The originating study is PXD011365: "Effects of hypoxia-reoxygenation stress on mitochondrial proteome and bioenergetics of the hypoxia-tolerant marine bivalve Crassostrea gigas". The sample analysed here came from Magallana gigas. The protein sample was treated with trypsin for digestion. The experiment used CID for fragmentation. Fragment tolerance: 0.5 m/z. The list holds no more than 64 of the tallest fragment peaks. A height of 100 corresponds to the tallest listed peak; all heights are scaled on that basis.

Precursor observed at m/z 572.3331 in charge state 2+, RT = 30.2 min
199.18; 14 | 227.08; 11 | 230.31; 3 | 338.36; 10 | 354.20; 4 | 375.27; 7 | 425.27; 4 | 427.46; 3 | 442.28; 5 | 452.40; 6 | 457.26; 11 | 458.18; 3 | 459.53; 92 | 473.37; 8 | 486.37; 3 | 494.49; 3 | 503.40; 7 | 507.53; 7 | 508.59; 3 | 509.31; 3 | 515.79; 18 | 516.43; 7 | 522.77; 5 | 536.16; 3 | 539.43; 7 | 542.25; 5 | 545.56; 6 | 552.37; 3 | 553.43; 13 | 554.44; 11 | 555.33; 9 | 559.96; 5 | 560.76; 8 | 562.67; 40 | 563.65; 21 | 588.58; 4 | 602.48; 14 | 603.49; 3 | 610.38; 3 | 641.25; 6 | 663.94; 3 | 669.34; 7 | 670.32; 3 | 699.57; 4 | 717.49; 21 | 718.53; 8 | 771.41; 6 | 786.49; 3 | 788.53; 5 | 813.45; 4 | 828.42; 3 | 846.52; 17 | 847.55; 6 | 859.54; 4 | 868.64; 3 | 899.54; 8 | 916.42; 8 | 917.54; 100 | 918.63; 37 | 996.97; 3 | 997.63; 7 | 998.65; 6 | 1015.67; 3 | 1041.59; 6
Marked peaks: 375.27 (y_3) | 503.40 (y_4) | 602.48 (y_5) | 717.49 (y_6) | 846.52 (y_7) | 917.54 (y_8) | 459.53 (y_8++) | 515.79 (y_9++) | 227.08 (b_2) | 427.46 (b_4) | 542.25 (b_5) | 868.64 (b_8) | 997.63 (b_9) | 486.37 (y_4-NH3) | 828.42 (y_7-H2O) | 899.54 (y_8-H2O) | 199.18 (a_2) | 603.49 (y_5 13C) | 718.53 (y_6 13C) | 847.55 (y_7 13C) | 918.63 (y_8 13C)
Candidate: LIAEDVKVEK [high]
Modified residues: none
Elemental formula: C51H90N12O17
Calculated monoisotopic mass: 1142.6547 Da
Precursor error: -2.7 ppm
Intensity explained: 58%
Neutral mass: 1142.652 Da